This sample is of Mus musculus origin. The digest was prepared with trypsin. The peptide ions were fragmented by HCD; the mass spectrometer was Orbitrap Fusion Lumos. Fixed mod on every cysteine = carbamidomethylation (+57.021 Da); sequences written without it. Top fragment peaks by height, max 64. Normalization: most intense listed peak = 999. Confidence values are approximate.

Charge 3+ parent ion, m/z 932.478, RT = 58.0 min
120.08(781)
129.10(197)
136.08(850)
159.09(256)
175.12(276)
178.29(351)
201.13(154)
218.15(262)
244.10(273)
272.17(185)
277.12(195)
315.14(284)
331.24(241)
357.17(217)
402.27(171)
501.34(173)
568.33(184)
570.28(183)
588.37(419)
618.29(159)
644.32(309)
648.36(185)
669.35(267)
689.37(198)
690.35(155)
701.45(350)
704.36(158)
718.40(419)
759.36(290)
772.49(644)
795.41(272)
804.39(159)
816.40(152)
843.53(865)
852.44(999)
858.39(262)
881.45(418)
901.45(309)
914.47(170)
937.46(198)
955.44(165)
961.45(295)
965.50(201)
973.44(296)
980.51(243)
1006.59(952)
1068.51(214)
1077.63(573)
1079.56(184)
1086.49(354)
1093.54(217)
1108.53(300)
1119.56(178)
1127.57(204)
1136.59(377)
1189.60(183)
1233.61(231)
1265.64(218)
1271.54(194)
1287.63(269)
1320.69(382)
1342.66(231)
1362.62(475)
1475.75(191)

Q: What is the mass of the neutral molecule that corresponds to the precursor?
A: Applying (m/z − 1.00728) × 3 yields 2794.412 Da.

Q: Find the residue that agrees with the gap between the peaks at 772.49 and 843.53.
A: Spacing 71.04 -> alanine (A), residue mass 71.04.

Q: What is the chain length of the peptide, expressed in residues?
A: 26 amino acid residues.

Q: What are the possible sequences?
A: AGWSLEDVDLFEINEAYAALSVAIAK
Posterior probability: 0.99

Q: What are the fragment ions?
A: 120.08 = Imm-F, 129.10 = y1-H2O, 136.08 = Imm-Y, 159.09 = Imm-W, 201.13 = y2-NH3, 218.15 = y2, 277.12 = internal-FE, 331.24 = y3, 357.17 = internal-EIN, 402.27 = y4, 501.34 = y5, 588.37 = y6, 701.45 = y7, 772.49 = y8, 843.53 = y9, 858.39 = b8, 973.44 = b9, 1006.59 = y10, 1068.51 = b10-H2O, 1077.63 = y11, 1086.49 = b10, 1320.69 = y13, 1362.62 = b12

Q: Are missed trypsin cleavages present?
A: None present.

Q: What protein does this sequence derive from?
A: Acetyl-Coenzyme A acetyltransferase 3 (Acat3, Q80X81), residues 308 to 333.

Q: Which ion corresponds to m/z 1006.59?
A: Peak at m/z 1006.59, assigned y10: the last 10 residues (YAALSVAIAK), charge 1+.

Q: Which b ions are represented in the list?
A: b8, b9, b10 and b12.